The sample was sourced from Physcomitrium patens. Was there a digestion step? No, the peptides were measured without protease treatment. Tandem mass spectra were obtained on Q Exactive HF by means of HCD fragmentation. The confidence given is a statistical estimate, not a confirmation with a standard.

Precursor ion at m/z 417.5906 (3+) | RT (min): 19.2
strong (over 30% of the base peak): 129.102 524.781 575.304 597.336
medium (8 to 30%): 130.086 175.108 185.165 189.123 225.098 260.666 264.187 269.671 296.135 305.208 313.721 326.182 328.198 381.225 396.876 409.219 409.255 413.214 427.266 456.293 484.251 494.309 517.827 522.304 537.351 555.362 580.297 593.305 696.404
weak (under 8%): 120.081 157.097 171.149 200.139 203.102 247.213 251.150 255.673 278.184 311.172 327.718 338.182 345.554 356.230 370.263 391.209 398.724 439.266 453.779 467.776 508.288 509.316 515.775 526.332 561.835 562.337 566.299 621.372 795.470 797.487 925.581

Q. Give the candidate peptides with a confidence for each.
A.
- KAGAKVVLASHLG: high

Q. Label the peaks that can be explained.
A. 189.123 y2+; 326.182 y3+; 413.214 y4+; 484.251 y5+; 597.336 y6+; 696.404 y7+; 795.470 y8+; 561.835 y12++; 200.139 b2+; 328.198 b4+; 456.293 b5+; 555.362 b6+; 278.184 b6++; 327.718 b7++; 925.581 b10+; 120.081 b3-H2O++; 311.172 b4-NH3+; 439.266 b5-NH3+; 537.351 b6-H2O+; 269.671 b6-NH3++; 296.135 ASH internal; 338.182 SHL internal; 356.230 GAKV internal; 409.219 LASH internal; 562.337 y12++ iso1

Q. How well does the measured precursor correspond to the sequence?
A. Against the calculated m/z of 417.5908, the error is -0.5 ppm.

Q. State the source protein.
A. Phosphoglycerate kinase (LOC112290663, A0A7I4AIP7), residues 245 to 257; the same sequence is also encoded elsewhere (other genes: 2).

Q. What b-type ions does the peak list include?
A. b2, b4, b5, b6, b7 and b10.